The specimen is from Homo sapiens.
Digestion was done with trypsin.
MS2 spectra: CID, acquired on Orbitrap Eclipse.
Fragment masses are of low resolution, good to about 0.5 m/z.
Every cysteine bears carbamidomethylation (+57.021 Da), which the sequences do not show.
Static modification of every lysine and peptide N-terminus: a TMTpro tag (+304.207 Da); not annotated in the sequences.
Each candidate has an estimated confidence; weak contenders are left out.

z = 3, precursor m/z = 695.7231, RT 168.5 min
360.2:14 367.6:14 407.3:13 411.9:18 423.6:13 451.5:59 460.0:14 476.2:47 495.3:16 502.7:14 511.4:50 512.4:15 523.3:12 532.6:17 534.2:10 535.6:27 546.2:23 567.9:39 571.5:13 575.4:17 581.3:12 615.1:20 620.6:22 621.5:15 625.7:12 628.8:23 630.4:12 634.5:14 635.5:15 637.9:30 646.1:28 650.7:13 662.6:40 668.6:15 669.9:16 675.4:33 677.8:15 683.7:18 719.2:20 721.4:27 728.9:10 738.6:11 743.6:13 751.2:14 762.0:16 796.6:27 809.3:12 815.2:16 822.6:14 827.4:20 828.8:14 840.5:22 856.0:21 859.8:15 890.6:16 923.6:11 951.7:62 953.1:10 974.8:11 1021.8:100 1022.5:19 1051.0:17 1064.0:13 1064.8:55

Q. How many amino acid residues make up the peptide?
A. Peptide length = 15 residues.

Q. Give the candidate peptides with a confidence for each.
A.
* LQEFELPYVSVTSLR (99%)

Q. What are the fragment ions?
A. y4+ 476.2; y5+ 575.4; y6+ 662.6; y9+ 1021.8; y9++ 511.4; y10++ 567.9; b3+ 675.4; b4+ 822.6; b5+ 951.7; b6+ 1064.8; b12++ 856.0